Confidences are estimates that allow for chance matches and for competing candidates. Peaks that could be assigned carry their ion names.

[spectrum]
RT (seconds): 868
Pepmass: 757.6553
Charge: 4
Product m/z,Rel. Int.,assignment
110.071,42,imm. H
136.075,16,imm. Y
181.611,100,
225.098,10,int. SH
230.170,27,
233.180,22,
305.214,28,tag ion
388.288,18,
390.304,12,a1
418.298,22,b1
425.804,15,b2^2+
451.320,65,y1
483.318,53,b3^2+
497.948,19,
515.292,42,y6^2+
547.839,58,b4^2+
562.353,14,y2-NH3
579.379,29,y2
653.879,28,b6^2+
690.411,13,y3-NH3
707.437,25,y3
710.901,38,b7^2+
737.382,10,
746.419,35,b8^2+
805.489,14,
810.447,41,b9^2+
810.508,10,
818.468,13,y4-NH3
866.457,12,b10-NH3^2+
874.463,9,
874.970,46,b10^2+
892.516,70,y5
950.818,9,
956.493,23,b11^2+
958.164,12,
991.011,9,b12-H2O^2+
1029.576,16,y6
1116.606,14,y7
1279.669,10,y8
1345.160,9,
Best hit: (tmtpro)-IK(tmtpro)DEPDNAQEYSHGQQQK(tmtpro) (99%)
Mods: a TMTpro tag on the N-terminus, a TMTpro tag on K2 and a TMTpro tag on K18
Calculated mass: 3026.5879 Da
Mass error: +1.4 ppm
Explained intensity: 76%
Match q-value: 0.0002
Source protein: Zinc finger MYM-type protein 4 (ZMYM4, Q5VZL5)
Position in protein: 272-289
Protein's organism: Homo sapiens
Measured neutral mass: 3026.592 Da
Order taken from the database: P5-D6, G14-Q15

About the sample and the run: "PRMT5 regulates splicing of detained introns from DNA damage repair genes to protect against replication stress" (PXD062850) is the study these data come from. The sample is from Homo sapiens. The sample: material: Merkel cell carcinoma cells. Peptides were generated by digestion with trypsin. Fragmentation by HCD; spectra measured on Orbitrap Eclipse.